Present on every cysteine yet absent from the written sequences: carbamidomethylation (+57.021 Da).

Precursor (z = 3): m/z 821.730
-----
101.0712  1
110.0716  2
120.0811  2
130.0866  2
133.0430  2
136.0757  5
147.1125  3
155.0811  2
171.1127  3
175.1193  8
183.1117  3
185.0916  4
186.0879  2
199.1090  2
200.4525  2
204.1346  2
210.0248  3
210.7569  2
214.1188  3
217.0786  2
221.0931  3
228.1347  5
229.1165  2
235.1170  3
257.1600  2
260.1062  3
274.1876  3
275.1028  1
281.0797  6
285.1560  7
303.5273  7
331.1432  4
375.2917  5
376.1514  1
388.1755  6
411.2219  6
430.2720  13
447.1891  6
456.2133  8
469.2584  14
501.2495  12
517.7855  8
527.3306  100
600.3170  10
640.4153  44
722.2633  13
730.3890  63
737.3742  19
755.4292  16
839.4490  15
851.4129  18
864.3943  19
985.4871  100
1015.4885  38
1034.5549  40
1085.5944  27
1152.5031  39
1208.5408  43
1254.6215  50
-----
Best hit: GAVCLVHPTCGPTQDDDIPGVVR
Match confidence: secure
Modifications: only the fixed ones
Elemental formula: C103H167N31O35S2
Explained intensity: 39%
Bonds covered: 9 of 22
Neutral mass: 2462.168 Da
Order not fixed by the main ion series: G1-V3, C4-L5, P8-Q14, P19-V21
What each peak is:
175.1193,y1
274.1876,y2
527.3306,y5
640.4153,y6
985.4871,y9
228.1347,b3
501.2495,b5
600.3170,b6
737.3742,b7
257.1600,y2-NH3
101.0712,a2
155.0811,internal GP
171.1127,internal AV
199.1090,internal PT
229.1165,internal DI
235.1170,internal HP
260.1062,internal VC
331.1432,internal AVC
110.0716,immonium H
133.0430,immonium C(cam)

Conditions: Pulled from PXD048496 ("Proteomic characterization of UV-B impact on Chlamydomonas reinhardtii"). The specimen is from Chlamydomonas reinhardtii. Conditions of this sample: material: cells, membrane-enriched pellet; treatment: control (UV-B blocked); time: 16 h; medium: High Salt Medium. The peptides result from digestion with trypsin. Analysis was carried out on Q Exactive HF.